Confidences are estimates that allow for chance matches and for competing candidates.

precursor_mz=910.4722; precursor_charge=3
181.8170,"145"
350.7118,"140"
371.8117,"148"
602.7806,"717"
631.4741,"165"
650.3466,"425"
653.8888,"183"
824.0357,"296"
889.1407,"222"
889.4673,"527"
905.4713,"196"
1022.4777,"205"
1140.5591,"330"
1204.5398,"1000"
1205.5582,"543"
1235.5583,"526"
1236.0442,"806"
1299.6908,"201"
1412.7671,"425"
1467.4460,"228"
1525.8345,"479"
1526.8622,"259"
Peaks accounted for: 602.7806 (y11++), 650.3466 (b13++), 889.1407 (precursor-CH4SO+++), 889.4673 (precursor-CH4SO+++ isotope), 1204.5398 (y11), 1299.6908 (b13), 1412.7671 (b14), 1525.8345 (b15)
Putative peptide: DTSTIRPLSATVGLIPTAHGSGM(ox)FQR - tentative, 60%; or something else - tentative, 40%
Neutral mass: 2728.395 Da

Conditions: Sample source (organism): Ferrimicrobium acidiphilum DSM 19497. The sample: strain: DSM 19497; material: cells. The sample was digested using trypsin. Instrument = Orbitrap Fusion; fragmentation = HCD.